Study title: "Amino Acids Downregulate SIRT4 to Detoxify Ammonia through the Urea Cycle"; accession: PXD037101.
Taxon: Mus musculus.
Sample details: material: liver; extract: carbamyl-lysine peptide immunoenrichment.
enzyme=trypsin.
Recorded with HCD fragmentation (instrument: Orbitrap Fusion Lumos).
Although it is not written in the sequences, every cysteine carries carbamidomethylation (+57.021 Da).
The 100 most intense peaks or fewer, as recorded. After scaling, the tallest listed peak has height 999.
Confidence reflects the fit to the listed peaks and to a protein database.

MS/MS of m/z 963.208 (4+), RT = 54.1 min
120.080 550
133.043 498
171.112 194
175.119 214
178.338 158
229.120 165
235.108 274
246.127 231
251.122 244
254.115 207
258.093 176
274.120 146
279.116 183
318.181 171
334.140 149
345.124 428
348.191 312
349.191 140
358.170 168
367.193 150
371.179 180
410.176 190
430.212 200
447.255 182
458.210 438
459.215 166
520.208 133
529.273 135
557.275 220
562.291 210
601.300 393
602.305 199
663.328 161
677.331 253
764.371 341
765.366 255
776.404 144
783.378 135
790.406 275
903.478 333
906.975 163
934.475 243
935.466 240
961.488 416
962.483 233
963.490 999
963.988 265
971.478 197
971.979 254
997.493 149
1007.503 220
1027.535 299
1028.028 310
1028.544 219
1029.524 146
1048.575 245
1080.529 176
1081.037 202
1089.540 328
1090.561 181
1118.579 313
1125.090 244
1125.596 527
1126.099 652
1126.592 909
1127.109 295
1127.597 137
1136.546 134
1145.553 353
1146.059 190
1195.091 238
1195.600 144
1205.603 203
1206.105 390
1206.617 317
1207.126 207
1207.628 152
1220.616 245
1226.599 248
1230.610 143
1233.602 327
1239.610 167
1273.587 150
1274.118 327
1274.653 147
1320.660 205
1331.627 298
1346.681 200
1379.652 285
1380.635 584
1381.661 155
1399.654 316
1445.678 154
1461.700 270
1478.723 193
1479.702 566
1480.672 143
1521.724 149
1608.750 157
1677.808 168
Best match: SPCIVFADADLDSAVEFAHQGVFFHQGQICVAASR
Est. probability: 90%
Modifications: only the fixed ones
Calculated mass: 3848.8039 Da
Explained intensity: 19%
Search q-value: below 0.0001
Protein match: Aldehyde dehydrogenase, cytosolic 1 (Aldh1a7, O35945)
Protein's organism: Mus musculus
Neutral mass: 3848.803 Da
Explained peaks: immonium F (120.080); immonium C(cam) (133.043); y1 (175.119); b3 (345.124); a4 (430.212); b4 (458.210); b4 isotope (459.215); b5 (557.275); y6 (663.328); y7 (776.404); y9 (961.488); y17 2+ (971.478); y17 2+ isotope (971.979); y19 2+ (1080.529); y19 2+ isotope (1081.037); y10 (1089.540); y20-NH3 2+ (1136.546); y11 (1226.599)